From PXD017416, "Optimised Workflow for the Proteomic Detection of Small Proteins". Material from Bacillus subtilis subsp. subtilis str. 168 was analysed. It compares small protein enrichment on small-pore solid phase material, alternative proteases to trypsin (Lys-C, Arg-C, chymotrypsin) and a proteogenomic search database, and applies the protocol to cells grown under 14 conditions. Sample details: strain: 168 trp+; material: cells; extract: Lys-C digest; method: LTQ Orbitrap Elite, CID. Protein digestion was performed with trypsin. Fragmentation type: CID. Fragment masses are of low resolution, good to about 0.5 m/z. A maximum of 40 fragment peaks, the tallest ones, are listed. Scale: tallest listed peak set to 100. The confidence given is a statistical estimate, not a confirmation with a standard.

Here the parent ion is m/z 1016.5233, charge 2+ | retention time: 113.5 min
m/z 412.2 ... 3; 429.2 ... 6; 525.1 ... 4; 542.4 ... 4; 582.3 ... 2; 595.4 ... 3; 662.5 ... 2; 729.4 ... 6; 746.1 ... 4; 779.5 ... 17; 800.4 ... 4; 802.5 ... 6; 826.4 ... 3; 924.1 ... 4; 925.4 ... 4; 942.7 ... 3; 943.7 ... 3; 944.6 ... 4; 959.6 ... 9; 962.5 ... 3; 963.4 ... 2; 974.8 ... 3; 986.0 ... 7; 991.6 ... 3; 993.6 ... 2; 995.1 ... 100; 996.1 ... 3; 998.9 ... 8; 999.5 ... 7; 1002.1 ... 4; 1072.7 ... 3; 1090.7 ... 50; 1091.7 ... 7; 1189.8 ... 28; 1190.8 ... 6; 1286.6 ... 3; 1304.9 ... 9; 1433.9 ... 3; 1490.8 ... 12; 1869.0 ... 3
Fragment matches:
- b4-17, 412.2
- b4, 429.2
- b5, 542.4
- b6-17, 582.3
- y10^2, 595.4
- y13^2, 746.1
- y6, 779.5
- y14^2, 802.5
- b8-17, 826.4
- y16^2, 924.1
- b9-17, 925.4
- y17^2, 959.6
- y8, 993.6
- y9-18, 1072.7
- y9, 1090.7
- y9 iso1, 1091.7
- y10, 1189.8
- y10 iso1, 1190.8
- y11, 1304.9
- y12, 1433.9
- y13, 1490.8
- b17-17, 1869.0
Match: (carb)-AANELGEDVPTISERFIK
Reliability: 0.75
Observed mass: 2031.032 Da